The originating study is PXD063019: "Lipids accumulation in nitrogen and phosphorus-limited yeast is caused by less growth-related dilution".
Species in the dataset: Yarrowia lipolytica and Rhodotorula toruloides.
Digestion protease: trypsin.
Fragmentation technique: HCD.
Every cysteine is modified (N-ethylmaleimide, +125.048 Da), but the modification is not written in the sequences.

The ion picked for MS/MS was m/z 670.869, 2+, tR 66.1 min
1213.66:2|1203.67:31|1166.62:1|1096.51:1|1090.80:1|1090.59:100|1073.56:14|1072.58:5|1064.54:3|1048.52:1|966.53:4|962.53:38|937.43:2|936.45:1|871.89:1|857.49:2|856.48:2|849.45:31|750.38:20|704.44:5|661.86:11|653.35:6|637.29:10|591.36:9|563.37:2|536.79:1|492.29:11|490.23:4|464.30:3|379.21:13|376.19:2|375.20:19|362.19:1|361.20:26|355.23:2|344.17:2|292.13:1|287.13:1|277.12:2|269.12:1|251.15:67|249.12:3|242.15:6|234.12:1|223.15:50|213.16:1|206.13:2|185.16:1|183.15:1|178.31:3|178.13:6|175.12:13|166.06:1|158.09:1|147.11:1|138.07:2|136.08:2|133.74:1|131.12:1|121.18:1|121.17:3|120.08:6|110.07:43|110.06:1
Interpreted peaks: 175.12 y1 +R | 375.20 y3 +AE | 490.23 y4 +D | 637.29 y5 +F | 750.38 y6 +L | 849.45 y7 +V | 962.53 y8 +I | 1090.59 y9 +Q | 1203.67 y10 +L | 251.15 b2 +HL | 379.21 b3 +Q | 492.29 b4 +I | 591.36 b5 +V | 704.44 b6 +L | 966.53 b8 +FD | 1166.62 b10 +AE | 158.09 y1-NH3 | 287.13 y2-NH3 | 1072.58 y9-H2O | 1073.56 y9-NH3 | 536.79 y9-H2O(2+) | 361.20 b3-H2O | 223.15 a2 | 464.30 a4 | 563.37 a5 | 661.86 parent-H2O(2+) | 185.16 IV-CO internal | 213.16 IV internal | 242.15 LQ internal | 355.23 LQI internal | 110.07 imm. H | 120.08 imm. F
Proposed peptides:
* HLQIVLFDAER: 99%
Formula: C61H97N17O17
Monoisotopic mass: 1339.7248 Da
Explained intensity: 90%
From protein: Signal recognition particle subunit SRP68 (FGENESH: predicted gene_6.246, A0A0K3CEU5)
Taxon: Rhodotorula toruloides
Stretches of unproven order: A9-E10